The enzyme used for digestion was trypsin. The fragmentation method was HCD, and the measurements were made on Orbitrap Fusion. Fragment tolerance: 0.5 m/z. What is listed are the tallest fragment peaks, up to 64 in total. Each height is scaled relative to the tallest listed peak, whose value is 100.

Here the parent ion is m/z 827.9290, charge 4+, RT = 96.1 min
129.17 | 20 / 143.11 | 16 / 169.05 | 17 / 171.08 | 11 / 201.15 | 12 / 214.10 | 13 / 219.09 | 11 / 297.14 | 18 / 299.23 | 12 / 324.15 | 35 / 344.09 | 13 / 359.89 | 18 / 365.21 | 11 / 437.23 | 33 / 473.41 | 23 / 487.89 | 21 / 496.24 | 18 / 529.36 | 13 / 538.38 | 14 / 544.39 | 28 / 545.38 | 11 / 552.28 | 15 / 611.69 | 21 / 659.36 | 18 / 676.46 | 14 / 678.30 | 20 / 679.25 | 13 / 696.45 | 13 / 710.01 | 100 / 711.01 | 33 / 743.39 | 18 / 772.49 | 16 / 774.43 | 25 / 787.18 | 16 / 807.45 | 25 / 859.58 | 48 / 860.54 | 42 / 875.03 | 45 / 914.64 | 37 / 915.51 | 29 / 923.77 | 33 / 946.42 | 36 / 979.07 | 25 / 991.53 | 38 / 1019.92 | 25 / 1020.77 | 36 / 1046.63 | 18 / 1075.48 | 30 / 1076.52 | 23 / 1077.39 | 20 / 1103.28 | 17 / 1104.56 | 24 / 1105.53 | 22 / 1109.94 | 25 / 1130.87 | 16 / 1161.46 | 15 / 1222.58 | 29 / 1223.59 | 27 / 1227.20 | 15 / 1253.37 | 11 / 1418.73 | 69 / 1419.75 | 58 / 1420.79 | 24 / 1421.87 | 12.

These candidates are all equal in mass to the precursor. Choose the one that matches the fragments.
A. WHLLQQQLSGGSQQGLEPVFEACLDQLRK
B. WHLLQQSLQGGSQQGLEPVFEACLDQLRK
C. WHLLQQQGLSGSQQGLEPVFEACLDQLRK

Candidate C. For the b and y ions, the match counts are 19 for A, 19 for B and 23 for C.

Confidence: 99%
Fragment assignments:
ion	m/z
y4	544.39
y5	659.36
y6	772.49
y8	946.42
y9	1075.48
y9++	538.38
y10	1222.58
y12	1418.73
y12++	710.01
y13++	774.43
y15++	859.58
y16++	923.77
y20++	1103.28
b2	324.15
b3	437.23
b3++	219.09
b5	678.30
b8	991.53
b8++	496.24
b9	1104.56
y1-H2O	129.17
y16-H2O++ or y25-H2O+++	914.64
y4 M+1	545.38
y9 M+1	1076.52
y10 M+1	1223.59
y12 M+1	1419.75